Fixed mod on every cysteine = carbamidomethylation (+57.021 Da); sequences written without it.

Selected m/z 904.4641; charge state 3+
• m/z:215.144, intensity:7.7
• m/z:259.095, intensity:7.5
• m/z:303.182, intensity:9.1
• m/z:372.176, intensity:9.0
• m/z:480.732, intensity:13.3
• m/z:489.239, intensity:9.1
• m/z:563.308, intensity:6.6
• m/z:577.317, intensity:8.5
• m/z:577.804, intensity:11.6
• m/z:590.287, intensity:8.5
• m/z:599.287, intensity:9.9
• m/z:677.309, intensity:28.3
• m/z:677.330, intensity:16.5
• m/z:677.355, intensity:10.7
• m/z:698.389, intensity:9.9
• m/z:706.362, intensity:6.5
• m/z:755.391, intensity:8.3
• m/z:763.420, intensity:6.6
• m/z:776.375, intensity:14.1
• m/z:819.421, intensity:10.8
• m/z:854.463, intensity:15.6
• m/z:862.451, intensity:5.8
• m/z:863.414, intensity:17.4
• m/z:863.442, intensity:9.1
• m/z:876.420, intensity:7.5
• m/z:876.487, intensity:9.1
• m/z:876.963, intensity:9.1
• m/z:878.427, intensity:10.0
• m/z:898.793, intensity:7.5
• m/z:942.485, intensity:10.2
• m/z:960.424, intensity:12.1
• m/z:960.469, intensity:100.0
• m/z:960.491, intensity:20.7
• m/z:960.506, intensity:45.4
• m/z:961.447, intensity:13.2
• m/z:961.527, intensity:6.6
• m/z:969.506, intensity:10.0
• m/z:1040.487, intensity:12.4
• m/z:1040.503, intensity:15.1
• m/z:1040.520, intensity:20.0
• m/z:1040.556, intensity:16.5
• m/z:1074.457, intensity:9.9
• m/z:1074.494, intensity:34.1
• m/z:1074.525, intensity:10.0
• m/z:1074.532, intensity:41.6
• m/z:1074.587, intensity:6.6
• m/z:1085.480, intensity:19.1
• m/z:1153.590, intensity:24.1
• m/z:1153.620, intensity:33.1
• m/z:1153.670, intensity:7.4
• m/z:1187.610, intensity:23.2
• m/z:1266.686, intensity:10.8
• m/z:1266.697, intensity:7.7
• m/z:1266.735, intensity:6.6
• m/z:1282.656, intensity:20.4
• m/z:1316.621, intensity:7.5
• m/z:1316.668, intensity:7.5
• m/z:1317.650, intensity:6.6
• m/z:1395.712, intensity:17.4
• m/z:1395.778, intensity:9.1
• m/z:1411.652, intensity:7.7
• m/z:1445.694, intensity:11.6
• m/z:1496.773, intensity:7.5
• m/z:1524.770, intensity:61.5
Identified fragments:
303.182,y2
489.239,y4
590.287,y5
677.330,y6
776.375,y7
863.414,y8
960.469,y9
480.732,y9(2+)
1074.525,y10
1187.610,y11
1316.621,y12
1445.694,y13
755.391,b7
854.463,b8
969.506,b9
1040.520,b10
1153.620,b11
577.317,b11(2+)
1266.697,b12
1395.712,b13
1524.770,b14
819.421,b15(2+)
863.442,y16-NH3(2+)
1496.773,a14
898.793,prec-NH3(3+)
372.176,int(LEE)
Call: APLTKDEVDAILEELNPSVSTGEQR (confidence 0.99)
Calculated monoisotopic mass: 2710.3661 Da; Explained intensity: 48%; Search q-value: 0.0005; Measured neutral mass: 2710.370 Da; Order taken from the database: A1-E7, G22-E23, Q24-R25

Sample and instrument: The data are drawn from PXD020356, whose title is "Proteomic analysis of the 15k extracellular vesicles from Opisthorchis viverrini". Sample species: Opisthorchis viverrini. 15k EVs trypsin-shaved for surface peptides; sonicated to release cargo; pellet solubilised in Triton X-100/SDS for membrane proteins; SDS-PAGE in-gel digestion; Zip-Tip desalting; nanoLC C18 3-40% acetonitrile gradient; TripleTOF 6600 positive-mode IDA. The proteins had been digested by trypsin. Spectra from TripleTOF 6600.